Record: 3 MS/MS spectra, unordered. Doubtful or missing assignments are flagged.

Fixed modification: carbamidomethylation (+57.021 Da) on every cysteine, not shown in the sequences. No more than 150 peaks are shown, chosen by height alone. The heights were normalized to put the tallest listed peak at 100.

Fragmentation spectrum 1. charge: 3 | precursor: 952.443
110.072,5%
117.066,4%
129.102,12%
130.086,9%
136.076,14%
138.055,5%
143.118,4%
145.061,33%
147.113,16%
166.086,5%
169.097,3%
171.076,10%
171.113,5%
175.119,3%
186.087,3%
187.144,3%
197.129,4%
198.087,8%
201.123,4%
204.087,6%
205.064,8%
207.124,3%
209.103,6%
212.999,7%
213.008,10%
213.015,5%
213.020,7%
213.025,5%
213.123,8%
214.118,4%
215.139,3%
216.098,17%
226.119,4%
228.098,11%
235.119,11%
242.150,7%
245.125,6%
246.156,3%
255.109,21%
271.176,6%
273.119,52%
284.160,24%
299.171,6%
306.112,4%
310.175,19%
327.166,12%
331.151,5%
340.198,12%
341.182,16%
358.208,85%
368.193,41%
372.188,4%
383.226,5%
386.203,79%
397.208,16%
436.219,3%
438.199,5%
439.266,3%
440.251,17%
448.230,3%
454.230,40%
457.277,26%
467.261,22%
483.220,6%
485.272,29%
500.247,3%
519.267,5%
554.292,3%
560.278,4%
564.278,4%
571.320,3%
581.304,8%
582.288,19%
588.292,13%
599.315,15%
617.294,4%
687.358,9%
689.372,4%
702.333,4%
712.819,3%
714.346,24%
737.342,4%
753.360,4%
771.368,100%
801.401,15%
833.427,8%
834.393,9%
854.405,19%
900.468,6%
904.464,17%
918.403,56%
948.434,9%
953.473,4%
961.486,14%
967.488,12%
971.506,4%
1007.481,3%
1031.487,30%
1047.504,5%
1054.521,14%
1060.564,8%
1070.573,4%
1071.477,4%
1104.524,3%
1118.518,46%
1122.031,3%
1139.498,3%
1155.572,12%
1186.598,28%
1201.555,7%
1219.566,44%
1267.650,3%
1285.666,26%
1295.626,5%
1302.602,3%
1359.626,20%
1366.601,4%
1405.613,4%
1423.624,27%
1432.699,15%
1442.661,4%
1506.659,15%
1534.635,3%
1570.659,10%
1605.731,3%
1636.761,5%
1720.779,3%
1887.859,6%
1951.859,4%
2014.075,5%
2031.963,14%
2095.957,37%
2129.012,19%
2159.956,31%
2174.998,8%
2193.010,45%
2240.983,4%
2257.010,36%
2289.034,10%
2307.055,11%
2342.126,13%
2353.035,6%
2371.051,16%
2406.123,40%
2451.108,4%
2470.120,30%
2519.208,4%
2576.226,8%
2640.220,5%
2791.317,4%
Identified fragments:
110.072  immonium H
117.066  a2
129.102  y1-H2O
130.086  y1-NH3
136.076  immonium Y
143.118  internal GL-CO
145.061  b2
147.113  y1
171.113  internal GL
186.087  internal GAG
198.087  b3-H2O
201.123  internal SL
205.064  internal M[+15.9949]G
207.124  internal PH-CO
209.103  internal HA
214.118  internal VN
216.098  b3
226.119  internal PQ
235.119  internal PH
242.150  internal AGL
245.125  a4
255.109  b4-H2O
273.119  b4
299.171  internal GAGL
310.175  y2
358.208  a5
368.193  b5-H2O
386.203  b5
397.208  y3
436.219  y4-H2O
448.230  internal VNPH
454.230  y4
457.277  a6
467.261  b6-H2O
485.272  b6
571.320  a7
581.304  b7-H2O
582.288  b7-NH3
588.292  internal PHAGPQ
599.315  b7
617.294  y5
714.346  y6
753.360  y7-H2O
771.368  y7
833.427  b9
854.405  y8-CH4SO
904.464  b10
918.403  y8
961.486  b11
967.488  y9-CH4SO
1031.487  y9
1054.521  y10-CH4SO
1118.518  y10
1155.572  y11-CH4SO
1186.598  b13
1201.555  b24²⁺
1219.566  y11
1267.650  b14-H2O
1285.666  b14
1506.659  y14-CH4SO
1570.659  y14
1605.731  y15-CH4SO
1636.761  b17
1720.779  b18-NH3
1887.859  y18-CH4SO
1951.859  y18
2095.957  y20-CH4SO
2159.956  y20
2193.010  y21-CH4SO
2257.010  y21
2307.055  y22-CH4SO
2353.035  y22-H2O
2371.051  y22
2406.123  y23-CH4SO
2470.120  y23
2519.208  y24-CH4SO
2576.226  y25-CH4SO
2640.220  y25
Sequence: SGAGLVNPHAGPQVMGM[+31.9898]TSLM[+15.9949]GPYGSYK (weak); else SGAGLVNPHAGPQVM[+31.9898]GMTSLM[+15.9949]GPYGSYK (weak)
These differ only in where the modification sits.

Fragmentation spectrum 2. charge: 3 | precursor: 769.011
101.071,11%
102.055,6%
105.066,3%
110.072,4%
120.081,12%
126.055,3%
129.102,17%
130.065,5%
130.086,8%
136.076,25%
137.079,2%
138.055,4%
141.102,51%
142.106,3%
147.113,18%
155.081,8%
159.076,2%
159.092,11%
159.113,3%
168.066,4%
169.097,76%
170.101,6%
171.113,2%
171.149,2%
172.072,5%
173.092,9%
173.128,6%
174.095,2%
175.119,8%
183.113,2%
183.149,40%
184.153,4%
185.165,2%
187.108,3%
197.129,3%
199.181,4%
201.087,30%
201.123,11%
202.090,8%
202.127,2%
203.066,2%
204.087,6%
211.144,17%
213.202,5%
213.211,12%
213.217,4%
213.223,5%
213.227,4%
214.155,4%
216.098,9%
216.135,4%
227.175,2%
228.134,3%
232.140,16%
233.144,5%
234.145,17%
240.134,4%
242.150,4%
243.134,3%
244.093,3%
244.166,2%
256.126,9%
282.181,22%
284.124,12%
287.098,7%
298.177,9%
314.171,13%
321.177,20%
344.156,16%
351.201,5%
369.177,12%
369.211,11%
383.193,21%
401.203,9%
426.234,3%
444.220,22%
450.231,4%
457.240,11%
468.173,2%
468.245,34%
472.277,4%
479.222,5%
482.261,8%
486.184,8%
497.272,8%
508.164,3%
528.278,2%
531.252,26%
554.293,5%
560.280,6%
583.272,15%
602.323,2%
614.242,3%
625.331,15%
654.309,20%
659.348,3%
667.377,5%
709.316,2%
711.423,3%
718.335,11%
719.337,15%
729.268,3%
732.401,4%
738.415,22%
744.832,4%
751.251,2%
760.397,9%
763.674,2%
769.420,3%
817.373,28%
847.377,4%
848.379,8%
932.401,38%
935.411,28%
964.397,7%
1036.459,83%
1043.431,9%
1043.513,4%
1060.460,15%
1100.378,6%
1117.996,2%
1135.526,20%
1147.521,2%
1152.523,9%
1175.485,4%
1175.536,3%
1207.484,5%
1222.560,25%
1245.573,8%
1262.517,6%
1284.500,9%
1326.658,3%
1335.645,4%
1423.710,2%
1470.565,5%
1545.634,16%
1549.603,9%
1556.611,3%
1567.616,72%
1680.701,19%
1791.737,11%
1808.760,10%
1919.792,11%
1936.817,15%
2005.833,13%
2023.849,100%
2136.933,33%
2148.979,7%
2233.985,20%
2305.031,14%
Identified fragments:
101.071  immonium Q
120.081  immonium F
129.102  y1-H2O
130.086  y1-NH3
136.076  immonium Y
137.079  immonium Y isotope
141.102  a2
142.106  a2 isotope
147.113  y1
155.081  internal PG
169.097  b2
170.101  b2 isotope
173.128  internal IS-CO
183.113  internal IS-H2O
183.149  internal PI-CO
184.153  internal PI-CO isotope
201.123  internal IS
202.127  internal IS isotope
203.066  internal SD
211.144  internal PI
214.155  internal QL-CO
216.098  internal SQ
216.135  y2-H2O
234.145  y2
242.150  internal QL
244.093  internal DQ
282.181  b3
298.177  internal PIS
321.177  y3
344.156  internal SQQ
351.201  b4-H2O
369.211  b4
426.234  internal PISQ
450.231  y4-H2O
457.240  internal ISQQ
468.245  y4
497.272  b5
508.164  internal PGE[+21.9819]SD
554.293  internal PISQQ
583.272  y5
625.331  b6
654.309  y6
667.377  internal PISQQL
738.415  b7
817.373  y7
932.401  y8
1043.431  y9-NH3
1043.513  b10
1060.460  y9
1175.485  y10
1245.573  b12
1262.517  y11
1470.565  y13
1549.603  y14-H2O
1567.616  y14
1680.701  y15
1791.737  y16-NH3
1808.760  y16
1919.792  y17-NH3
1936.817  y17
2005.833  y18-H2O
2023.849  y18
2136.933  y19
2233.985  y20
2305.031  precursor
Sequence: APISQQLPGESDQDYADFSSK and a sodium ion in place of a proton (+21.982 Da), position not fixed by the fragments (strong)

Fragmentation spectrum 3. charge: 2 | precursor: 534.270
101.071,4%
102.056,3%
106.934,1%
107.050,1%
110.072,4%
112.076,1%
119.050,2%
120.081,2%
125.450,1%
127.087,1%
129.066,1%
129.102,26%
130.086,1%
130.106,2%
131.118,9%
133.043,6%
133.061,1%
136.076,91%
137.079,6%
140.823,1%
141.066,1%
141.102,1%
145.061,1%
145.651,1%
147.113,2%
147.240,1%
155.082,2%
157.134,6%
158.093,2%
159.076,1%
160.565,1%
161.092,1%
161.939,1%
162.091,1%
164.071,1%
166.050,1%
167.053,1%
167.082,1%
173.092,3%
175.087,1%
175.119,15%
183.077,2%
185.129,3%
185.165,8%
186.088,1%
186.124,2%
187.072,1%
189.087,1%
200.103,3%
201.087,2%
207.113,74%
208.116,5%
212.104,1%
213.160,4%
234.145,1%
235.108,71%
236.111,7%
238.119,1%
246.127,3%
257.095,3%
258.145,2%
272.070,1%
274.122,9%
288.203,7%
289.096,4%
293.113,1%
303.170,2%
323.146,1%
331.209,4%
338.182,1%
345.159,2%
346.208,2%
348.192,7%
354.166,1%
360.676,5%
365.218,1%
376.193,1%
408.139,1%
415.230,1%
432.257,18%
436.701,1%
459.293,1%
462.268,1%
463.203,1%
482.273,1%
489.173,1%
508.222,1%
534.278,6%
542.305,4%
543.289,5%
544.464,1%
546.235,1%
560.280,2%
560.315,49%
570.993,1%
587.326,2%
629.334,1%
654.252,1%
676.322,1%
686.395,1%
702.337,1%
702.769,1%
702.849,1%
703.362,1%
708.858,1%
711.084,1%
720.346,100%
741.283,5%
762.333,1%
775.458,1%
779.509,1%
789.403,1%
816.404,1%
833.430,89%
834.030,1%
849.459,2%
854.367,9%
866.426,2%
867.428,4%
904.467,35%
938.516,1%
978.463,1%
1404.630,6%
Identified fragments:
101.071  immonium Q
133.043  immonium C(cam)
136.076  immonium Y
137.079  immonium Y isotope
157.134  internal AL-CO
158.093  y1-NH3
175.119  y1
185.129  internal AL
207.113  a2
208.116  a2 isotope
235.108  b2
236.111  b2 isotope
246.127  internal LC-CO
258.145  internal TK[+27.9949]
274.122  internal LC
289.096  internal CQ
331.209  y2
345.159  internal ALC
348.192  b3
360.676  y5²⁺
415.230  y3-NH3
432.257  y3
508.222  b4
542.305  y4-H2O
543.289  y4-NH3
546.235  internal CQTK[+27.9949]
560.315  y4
702.337  y5-H2O
720.346  y5
816.404  y6-NH3
833.430  y6
904.467  y7
Sequence: YALCQTK[+27.9949]R (strong)

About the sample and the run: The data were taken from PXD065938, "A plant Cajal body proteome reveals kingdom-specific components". The specimen is from Nicotiana benthamiana. Digestion of the proteins employed trypsin. Note that fragments of known charge are reported as if singly charged.